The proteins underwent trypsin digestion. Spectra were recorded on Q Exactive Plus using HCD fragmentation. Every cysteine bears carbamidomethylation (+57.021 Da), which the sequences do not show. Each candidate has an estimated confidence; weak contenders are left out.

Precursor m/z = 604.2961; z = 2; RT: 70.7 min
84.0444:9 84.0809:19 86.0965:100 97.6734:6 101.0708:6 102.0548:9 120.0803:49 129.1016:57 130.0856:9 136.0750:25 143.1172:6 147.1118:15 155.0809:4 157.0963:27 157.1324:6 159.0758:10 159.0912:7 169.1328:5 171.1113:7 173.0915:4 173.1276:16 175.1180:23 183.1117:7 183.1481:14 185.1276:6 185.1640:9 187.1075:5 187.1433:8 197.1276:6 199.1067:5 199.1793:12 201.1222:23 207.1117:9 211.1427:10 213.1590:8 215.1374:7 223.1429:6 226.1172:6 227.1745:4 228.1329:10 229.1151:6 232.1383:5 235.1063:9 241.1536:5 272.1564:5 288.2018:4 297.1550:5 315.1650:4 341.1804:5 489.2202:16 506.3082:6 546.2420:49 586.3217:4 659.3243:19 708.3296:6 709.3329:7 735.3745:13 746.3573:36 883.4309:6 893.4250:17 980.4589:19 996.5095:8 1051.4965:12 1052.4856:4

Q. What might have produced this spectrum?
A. {"GVASFSLGPCGR": "confident, 99%"}

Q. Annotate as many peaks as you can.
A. 86.0965: imm. L/I; 129.1016: a2; 120.0803: imm. F; 546.2420: y5; 746.3573: y7; 157.0963: b2; 201.1222: int(SL); 175.1180: y1; 659.3243: y6; 980.4589: y9; 893.4250: y8; 489.2202: y4; 173.1276: int(SL-CO); 1051.4965: y10; 228.1329: b3; 159.0758: int(AS); 207.1117: int(SF-CO); 235.1063: int(SF); 183.1117: int(SL-H2O); 171.1113: int(VA); 143.1172: int(VA-CO); 297.1550: b4-H2O; 232.1383: y2; 155.0809: int(GP); 315.1650: b4

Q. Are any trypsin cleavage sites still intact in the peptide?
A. None present.

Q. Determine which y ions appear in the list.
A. y1, y2, y4, y5, y6, y7, y8, y9 and y10.

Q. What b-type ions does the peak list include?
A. b2, b3 and b4.

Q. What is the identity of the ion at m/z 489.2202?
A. The peak at m/z 489.2202 is y4: the last 4 residues (PCGR), charge 1+.